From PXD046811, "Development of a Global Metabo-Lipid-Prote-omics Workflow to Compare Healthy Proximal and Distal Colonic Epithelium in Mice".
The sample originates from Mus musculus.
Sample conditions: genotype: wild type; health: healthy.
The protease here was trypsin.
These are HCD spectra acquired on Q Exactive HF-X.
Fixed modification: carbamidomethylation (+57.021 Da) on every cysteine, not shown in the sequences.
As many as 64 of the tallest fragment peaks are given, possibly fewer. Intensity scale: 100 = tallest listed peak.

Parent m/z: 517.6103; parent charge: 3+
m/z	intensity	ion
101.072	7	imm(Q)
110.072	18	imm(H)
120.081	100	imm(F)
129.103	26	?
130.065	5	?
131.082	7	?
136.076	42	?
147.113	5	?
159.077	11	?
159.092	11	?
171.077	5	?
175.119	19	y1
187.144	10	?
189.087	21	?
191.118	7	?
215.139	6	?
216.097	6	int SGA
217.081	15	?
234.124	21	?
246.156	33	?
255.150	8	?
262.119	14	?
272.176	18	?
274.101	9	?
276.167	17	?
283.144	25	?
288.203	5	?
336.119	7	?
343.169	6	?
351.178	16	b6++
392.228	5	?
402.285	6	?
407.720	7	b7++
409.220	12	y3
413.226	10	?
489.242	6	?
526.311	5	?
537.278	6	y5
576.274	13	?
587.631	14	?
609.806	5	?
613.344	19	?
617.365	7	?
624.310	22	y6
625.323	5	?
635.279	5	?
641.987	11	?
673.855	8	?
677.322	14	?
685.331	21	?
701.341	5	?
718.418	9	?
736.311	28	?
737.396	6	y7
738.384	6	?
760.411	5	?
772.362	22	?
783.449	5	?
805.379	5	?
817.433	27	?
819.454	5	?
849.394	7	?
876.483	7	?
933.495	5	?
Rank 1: IHNHAQLLSGASFR
Conf.: probable
Lower-ranked matches: none
Mods: none | Intensity explained: 26% | Cleavages seen: 6 of 13 | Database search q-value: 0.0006 | Organism: Mus musculus | Stretches of unproven order: I1-Q6, G10-A11, S12-F13